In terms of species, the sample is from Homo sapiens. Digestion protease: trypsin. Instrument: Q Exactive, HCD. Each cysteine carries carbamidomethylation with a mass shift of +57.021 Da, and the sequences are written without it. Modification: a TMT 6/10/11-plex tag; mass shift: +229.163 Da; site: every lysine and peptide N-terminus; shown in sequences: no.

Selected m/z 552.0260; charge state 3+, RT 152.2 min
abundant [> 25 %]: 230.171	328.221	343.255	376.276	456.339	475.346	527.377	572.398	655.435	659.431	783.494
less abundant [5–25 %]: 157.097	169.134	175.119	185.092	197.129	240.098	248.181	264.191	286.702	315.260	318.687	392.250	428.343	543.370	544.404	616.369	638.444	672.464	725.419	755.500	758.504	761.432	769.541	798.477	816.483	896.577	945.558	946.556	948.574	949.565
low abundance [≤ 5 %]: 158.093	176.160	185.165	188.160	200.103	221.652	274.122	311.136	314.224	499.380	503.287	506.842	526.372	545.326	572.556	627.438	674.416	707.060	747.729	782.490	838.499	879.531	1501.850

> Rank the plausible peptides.
1. LLAQQLVSPVK | 0.99

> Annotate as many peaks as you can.
157.097 = internal-SP-CO, 169.134 = internal-PV-CO, 185.092 = internal-SP, 197.129 = internal-PV, 200.103 = internal-AQ, 230.171 = whole tag, 286.702 = y3++, 315.260 = a1, 343.255 = b1, 376.276 = y1, 428.343 = a2, 456.339 = b2, 475.346 = y2, 499.380 = a3, 527.377 = b3, 572.398 = y3, 627.438 = a4, 655.435 = b4, 659.431 = y4, 755.500 = a5, 758.504 = y5, 783.494 = b5, 896.577 = b6